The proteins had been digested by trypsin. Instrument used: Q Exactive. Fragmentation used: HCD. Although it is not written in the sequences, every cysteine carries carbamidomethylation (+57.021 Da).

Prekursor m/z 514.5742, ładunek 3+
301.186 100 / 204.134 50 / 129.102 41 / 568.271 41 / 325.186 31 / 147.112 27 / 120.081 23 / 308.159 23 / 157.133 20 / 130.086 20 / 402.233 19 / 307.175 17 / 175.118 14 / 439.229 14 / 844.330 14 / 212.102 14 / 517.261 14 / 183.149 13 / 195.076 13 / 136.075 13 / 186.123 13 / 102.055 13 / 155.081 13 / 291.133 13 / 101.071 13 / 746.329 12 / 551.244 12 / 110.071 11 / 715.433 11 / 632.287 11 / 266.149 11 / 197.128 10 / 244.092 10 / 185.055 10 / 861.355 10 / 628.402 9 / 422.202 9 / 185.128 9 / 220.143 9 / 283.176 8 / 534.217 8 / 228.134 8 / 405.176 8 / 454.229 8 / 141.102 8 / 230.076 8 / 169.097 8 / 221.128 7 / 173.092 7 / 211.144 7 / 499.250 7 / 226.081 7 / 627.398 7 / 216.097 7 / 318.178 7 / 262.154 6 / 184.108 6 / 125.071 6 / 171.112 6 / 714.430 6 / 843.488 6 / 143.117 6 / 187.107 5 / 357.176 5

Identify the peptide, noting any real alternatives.
NPLNELDNDDTPGK 99%

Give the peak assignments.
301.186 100 y3 / 204.134 50 y2 / 129.102 41 y1-H2O / 568.271 41 b5 / 325.186 31 b3 / 147.112 27 y1 / 120.081 23 ? / 308.159 23 b3-NH3 / 157.133 20 ? / 130.086 20 y1-NH3 / 402.233 19 y4 / 307.175 17 b3-H2O / 175.118 14 ? / 439.229 14 b4 / 844.330 14 y8-NH3 / 212.102 14 b2 / 517.261 14 y5 / 183.149 13 int(PL-CO) / 195.076 13 b2-NH3 / 136.075 13 ? / 186.123 13 y2-H2O / 102.055 13 imm E / 155.081 13 int(PG) / 291.133 13 ? / 101.071 13 ? / 746.329 12 y7 / 551.244 12 b5-NH3 / 110.071 11 ? / 715.433 11 ? / 632.287 11 y6 / 266.149 11 ? / 197.128 10 ? / 244.092 10 int(NE) / 185.055 10 ? / 861.355 10 y8 / 628.402 9 ? / 422.202 9 b4-NH3 / 185.128 9 ? / 220.143 9 ? / 283.176 8 y3-H2O / 534.217 8 ? / 228.134 8 int(LN) / 405.176 8 ? / 454.229 8 int(PLNE) / 141.102 8 ? / 230.076 8 int(DN) / 169.097 8 ? / 221.128 7 ? / 173.092 7 ? / 211.144 7 int(PL) / 499.250 7 y5-H2O / 226.081 7 int(NE-H2O) / 627.398 7 ? / 216.097 7 int(NE-CO) / 318.178 7 ? / 262.154 6 ? / 184.108 6 a2 / 125.071 6 ? / 171.112 6 ? / 714.430 6 ? / 843.488 6 ? / 143.117 6 ? / 187.107 5 y2-NH3 / 357.176 5 int(LNE)

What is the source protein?
Papain family cysteine protease containing protein (Bm99, A0A4E9FL21), residues 45 to 58; the same sequence is also encoded elsewhere (other genes: 4).

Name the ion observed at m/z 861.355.
It is y8 at m/z 861.355: the last 8 residues (DNDDTPGK), charge 1+.